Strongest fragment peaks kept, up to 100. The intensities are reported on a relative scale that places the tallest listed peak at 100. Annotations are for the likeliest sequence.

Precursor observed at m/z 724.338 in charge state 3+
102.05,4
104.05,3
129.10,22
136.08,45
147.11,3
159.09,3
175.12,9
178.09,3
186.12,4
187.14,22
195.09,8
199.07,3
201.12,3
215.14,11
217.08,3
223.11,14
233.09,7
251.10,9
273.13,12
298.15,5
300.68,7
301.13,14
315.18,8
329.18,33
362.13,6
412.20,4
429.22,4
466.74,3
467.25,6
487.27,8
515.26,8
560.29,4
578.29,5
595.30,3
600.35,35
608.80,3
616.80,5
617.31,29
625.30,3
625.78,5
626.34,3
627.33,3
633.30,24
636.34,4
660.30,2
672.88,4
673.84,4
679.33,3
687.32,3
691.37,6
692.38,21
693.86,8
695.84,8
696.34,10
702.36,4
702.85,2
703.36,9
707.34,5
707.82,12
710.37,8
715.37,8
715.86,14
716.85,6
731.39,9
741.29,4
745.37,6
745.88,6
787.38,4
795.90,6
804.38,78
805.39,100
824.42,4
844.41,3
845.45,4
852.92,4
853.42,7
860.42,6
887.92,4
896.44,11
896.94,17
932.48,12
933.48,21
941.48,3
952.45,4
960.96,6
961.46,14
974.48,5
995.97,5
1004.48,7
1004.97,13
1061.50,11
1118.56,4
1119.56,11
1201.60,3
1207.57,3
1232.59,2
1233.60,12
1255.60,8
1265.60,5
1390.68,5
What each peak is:
m/z 102.05: imm E
m/z 104.05: imm M
m/z 136.08: imm Y
m/z 175.12: y1
m/z 223.11: a2
m/z 233.09: b2-H2O
m/z 251.10: b2
m/z 300.68: y5²⁺
m/z 362.13: b3-H2O
m/z 595.30: y10²⁺
m/z 600.35: y5
m/z 687.32: y12-NH3²⁺
m/z 695.84: y12²⁺
m/z 696.34: y12²⁺+i
m/z 731.39: y6
m/z 745.37: y13²⁺
m/z 745.88: y13²⁺+i
m/z 787.38: y14-NH3²⁺
m/z 795.90: y14²⁺
m/z 844.41: y15-NH3²⁺
m/z 852.92: y15²⁺
m/z 853.42: y15²⁺+i
m/z 860.42: y7
m/z 887.92: y16-NH3²⁺
m/z 896.44: y16²⁺
m/z 896.94: y16²⁺+i
m/z 952.45: y17-NH3²⁺
m/z 960.96: y17²⁺
m/z 974.48: y8
m/z 995.97: y18-NH3²⁺
m/z 1004.48: y18²⁺
m/z 1061.50: y9
m/z 1390.68: y12
Possible identities:
1) YSESNTVSNKSNEMPSQLR (confidence 99%)
Calculated mass: 2169.9961 Da
Backbone bonds with an ion: 14 of 18
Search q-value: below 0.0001
Precursor neutral mass: 2169.992 Da
Order not fixed by the main ion series: S8-N9, P15-L18
Looks chimeric with: TINWKPESTGTGR (2+, m/z 723.87): b2 215.14, b3 329.18, b4 515.26, y6 578.29, y8 804.38, y9 932.48, y10 1118.56

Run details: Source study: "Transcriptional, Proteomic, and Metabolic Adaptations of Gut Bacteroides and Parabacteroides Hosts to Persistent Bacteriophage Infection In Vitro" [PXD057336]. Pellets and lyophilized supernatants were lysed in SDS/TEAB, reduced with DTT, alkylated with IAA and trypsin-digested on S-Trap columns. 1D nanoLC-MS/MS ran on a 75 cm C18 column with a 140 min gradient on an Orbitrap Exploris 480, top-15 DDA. Protein digestion was performed with trypsin. The peptide ions were fragmented by HCD; the mass spectrometer was Orbitrap Exploris 480.